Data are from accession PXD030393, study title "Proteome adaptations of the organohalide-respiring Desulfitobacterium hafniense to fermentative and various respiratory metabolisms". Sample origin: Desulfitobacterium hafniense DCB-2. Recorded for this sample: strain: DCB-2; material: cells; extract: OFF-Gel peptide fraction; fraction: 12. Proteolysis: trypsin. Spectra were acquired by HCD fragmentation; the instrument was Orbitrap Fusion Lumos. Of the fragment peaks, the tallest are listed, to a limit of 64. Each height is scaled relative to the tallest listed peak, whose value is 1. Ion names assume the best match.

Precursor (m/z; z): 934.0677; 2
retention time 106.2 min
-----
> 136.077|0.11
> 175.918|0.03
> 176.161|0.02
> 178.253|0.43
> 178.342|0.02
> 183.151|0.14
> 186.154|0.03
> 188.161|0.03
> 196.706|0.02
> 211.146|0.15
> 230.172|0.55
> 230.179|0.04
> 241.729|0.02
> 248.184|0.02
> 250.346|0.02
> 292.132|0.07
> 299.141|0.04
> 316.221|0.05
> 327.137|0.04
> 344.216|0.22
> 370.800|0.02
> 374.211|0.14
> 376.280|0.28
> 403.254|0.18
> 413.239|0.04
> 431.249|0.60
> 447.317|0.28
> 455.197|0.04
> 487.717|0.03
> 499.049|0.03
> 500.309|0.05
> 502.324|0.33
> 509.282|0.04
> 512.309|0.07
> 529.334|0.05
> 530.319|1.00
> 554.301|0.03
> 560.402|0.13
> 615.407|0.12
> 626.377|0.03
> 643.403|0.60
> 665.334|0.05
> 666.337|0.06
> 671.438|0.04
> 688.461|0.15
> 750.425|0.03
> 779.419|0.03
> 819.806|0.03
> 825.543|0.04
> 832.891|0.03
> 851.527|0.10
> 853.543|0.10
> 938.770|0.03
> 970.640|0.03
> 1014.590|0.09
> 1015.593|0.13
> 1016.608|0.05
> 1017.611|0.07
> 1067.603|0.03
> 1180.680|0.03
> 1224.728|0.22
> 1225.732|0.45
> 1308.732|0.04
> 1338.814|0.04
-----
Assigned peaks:
imm Y	136.08
internal-IP-28	183.15
internal-IP	211.15
intact tag	230.17
internal-YQ	292.13
internal-YY-28	299.14
a1	316.22
internal-YY	327.14
b1	344.22
internal-PIY	374.21
y1	376.28
a2	403.25
b2-18	413.24
b2	431.25
y2	447.32
internal-YYQ	455.20
a3	502.32
b3-18	512.31
b3	530.32
y3	560.40
a4	615.41
b4-17	626.38
b4	643.40
internal-PIYYQ	665.33
y4-17	671.44
y4	688.46
a6	825.54
y5	851.53
b6	853.54
y6	1014.59
b7	1016.61
y8	1224.73
Possible sequences:
1. [TMT6plex]-NSVIPIYYQLAK[TMT6plex] (secure, 99%)
Mods: a TMT 6/10/11-plex tag on the N-terminus and a TMT 6/10/11-plex tag on K12 | Precursor mass error: +10.1 ppm | Backbone bonds with an ion: 10 of 11 | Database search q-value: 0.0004 | Taxon: Desulfitobacterium hafniense